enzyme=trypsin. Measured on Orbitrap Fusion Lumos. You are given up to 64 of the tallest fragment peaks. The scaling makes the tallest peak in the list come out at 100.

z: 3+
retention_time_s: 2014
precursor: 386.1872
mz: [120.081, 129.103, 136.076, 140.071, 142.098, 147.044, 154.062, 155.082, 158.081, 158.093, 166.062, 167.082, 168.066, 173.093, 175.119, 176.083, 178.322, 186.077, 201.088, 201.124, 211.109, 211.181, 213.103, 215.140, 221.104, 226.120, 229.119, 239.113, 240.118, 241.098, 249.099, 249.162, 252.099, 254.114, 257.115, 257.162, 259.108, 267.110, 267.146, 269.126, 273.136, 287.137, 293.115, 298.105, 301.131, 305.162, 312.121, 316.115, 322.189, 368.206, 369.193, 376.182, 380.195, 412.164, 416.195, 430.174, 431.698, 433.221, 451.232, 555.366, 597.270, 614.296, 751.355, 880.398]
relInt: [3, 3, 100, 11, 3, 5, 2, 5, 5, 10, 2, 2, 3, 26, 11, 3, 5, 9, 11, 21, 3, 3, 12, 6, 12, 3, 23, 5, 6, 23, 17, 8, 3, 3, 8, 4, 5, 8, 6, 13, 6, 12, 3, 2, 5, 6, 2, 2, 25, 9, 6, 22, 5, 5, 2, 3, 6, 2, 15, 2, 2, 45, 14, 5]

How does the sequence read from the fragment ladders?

The precursor sits at m/z 386.1872 with charge 3+, so the neutral mass is 1155.540 Da.

y series, C-terminal end first, starting from the mass of water plus a proton (19.018):
y1 175.119: +156.101 = R
y2 322.189: +147.070 = F
y3 451.232: +129.043 = E
y4 614.296: +163.064 = Y
y5 751.355: +137.059 = H
y6 880.398: +129.043 = E
MH+ exceeds the last y ion by 276.15, corresponding to a gap that fits L/I + Y (order open)

These singly charged ions give only part of the sequence: [276.15]EHYEFR.

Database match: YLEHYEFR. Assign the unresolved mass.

276.15 Da is YL, whose residues add up to 276.147.
Whole peptide: calculated 1155.535 Da, measured 1155.540.

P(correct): 0.99
Fragment ions:
  175.119 y1
  322.189 y2
  451.232 y3
  226.120 y3^2+
  614.296 y4
  751.355 y5
  376.182 y5^2+
  880.398 y6
  158.093 y1-NH3
  305.162 y2-NH3
  433.221 y3-H2O
  597.270 y4-NH3
  431.698 y6-H2O^2+
  249.162 a2
  239.113 int(EH-CO)
  249.099 int(EH-H2O)
  267.110 int(EH)
  273.136 int(HY-CO)
  293.115 int(YE)
  301.131 int(HY)
  380.195 int(LEH)
  412.164 int(EHY-H2O)
  430.174 int(EHY)
  120.081 F immonium
  136.076 Y immonium